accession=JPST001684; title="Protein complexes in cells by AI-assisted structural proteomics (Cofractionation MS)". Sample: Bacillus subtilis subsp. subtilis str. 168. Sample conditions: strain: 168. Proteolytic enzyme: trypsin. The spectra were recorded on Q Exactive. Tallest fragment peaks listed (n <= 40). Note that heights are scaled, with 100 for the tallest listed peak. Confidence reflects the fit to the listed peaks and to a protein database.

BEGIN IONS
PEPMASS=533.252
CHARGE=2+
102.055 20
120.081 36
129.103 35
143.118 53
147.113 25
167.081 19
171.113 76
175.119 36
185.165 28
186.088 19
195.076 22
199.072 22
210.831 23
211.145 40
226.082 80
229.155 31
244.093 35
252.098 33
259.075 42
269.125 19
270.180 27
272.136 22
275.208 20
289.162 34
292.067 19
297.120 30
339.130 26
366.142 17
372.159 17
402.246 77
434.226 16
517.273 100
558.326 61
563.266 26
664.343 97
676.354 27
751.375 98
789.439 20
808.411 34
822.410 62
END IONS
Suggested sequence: ENASFDINR
Confidence: confident
Modifications: none | Chemical formula: C44H68N14O17 | Calculated mass: 1064.4887 Da | Protein's organism: Bacillus subtilis | Neutral mass: 1064.489 Da | Order taken from the database: E1-N2
Ions assigned: y_1 +R at 175.119; y_2 +N at 289.162; y_3 +I at 402.246; y_4 +D at 517.273; y_5 +F at 664.343; y_6 +S at 751.375; y_7 +A at 822.410; b_2 +EN at 244.093; y_2-NH3 at 272.136; b_2-H2O at 226.082; b_3-H2O at 297.120; a_1 at 102.055; internal NA at 186.088; F immonium at 120.081